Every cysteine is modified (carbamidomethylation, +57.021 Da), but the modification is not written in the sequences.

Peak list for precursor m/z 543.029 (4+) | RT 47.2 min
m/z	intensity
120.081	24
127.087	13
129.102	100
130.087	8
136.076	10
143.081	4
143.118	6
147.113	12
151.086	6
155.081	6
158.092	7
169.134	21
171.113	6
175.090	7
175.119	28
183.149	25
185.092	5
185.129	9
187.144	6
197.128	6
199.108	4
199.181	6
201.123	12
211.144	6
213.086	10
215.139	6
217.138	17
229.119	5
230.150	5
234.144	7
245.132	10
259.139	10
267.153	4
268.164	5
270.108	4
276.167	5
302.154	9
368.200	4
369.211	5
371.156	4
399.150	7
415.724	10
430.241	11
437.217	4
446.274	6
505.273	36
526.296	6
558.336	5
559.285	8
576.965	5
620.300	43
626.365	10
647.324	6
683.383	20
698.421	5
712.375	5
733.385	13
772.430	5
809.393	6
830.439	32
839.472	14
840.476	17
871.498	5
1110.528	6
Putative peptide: KTPDGEFKDIAHPIN(deam)TQTR (90%)
Chemical formula: C94H149N27O32; Calculated monoisotopic mass: 2168.0862 Da; Cleavages seen: 7 of 18; Neutral mass: 2168.087 Da
Interpreted peaks: 175.119 y1 +R; 276.167 y2 +T; 505.273 y4 +TQ; 620.300 y5 +N(deam); 733.385 y6 +I; 830.439 y7 +P; 415.724 y7^2; 647.324 y17^3; 230.150 b2 +KT; 158.092 y1-NH3; 259.139 y2-NH3; 270.108 internal PDG; 371.156 internal TPDG; 399.150 internal PDGE; 437.217 internal DIAH; 120.081 imm F

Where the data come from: Cell pellets lysed by bead beating in TEAB/NaDOC/B-PER, TCA precipitation, reduction, alkylation, trypsin digestion, HLB SPE; nanoLC C18 (EASY-nLC 1200) with Q Exactive Plus Orbitrap, DDA top 10, label-free quantification. Sample details: organism: Clostridium kluyveri-dominated enrichment culture; material: cell pellet; medium: mineral medium. Enzyme: trypsin. Ion dissociation was performed by HCD.